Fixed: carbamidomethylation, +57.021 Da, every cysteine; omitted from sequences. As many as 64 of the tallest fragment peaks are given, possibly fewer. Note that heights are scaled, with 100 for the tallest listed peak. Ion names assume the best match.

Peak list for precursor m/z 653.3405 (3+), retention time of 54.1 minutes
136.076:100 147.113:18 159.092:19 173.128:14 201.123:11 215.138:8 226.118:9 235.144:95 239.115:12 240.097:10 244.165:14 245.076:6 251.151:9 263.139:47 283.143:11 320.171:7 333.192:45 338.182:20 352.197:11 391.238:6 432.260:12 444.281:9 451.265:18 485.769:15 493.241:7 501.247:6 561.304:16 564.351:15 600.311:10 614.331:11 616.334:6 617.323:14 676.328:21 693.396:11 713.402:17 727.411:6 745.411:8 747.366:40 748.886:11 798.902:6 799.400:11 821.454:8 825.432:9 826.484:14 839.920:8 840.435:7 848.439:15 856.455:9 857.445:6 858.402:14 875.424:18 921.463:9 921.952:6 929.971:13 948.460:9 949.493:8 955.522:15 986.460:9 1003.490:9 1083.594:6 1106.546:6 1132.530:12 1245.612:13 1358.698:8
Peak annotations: 147.113 (y1), 333.192 (y2), 432.260 (y3), 561.304 (y4), 676.328 (y5), 747.366 (y6), 875.424 (y7), 1003.490 (y8), 1132.530 (y9), 1245.612 (y10), 1358.698 (y11), 798.902 (y13^2), 848.439 (y14^2), 929.971 (y15^2), 263.139 (b2), 600.311 (b5), 713.402 (b6), 826.484 (b7), 955.522 (b8), 1083.594 (b9), 858.402 (y7-NH3), 986.460 (y8-NH3), 493.241 (y8-H2O^2), 839.920 (y14-NH3^2), 921.463 (y15-NH3^2), 235.144 (a2), 173.128 (int VT-CO), 201.123 (int VT), 239.115 (int TH), 245.076 (int DE), 251.151 (int HL), 320.171 (int VTH-H2O), 338.182 (int VTH), 352.197 (int THL), 451.265 (int VTHL), 501.247 (int YVTH), 136.076 (Y immonium), 159.092 (W immonium), 799.400 (y13^2 M+1)
Best match: VYVTHLLEQQADEVWK [99%]
Error: +2.6 ppm
Matched intensity: 76%
Backbone bonds with an ion: 14 of 15
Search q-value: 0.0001
From protein: NADPH--cytochrome P450 reductase (PSYICH_LOCUS1634, A0A9P0CGC0)
Organism: Psylliodes chrysocephalus

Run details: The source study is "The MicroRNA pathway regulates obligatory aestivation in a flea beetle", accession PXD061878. The sample was sourced from Psylliodes chrysocephalus. Conditions of this sample: material: whole body, adult females (pool of 4). Proteolysis was carried out with trypsin. The instrument was Q Exactive, and the fragmentation method was HCD.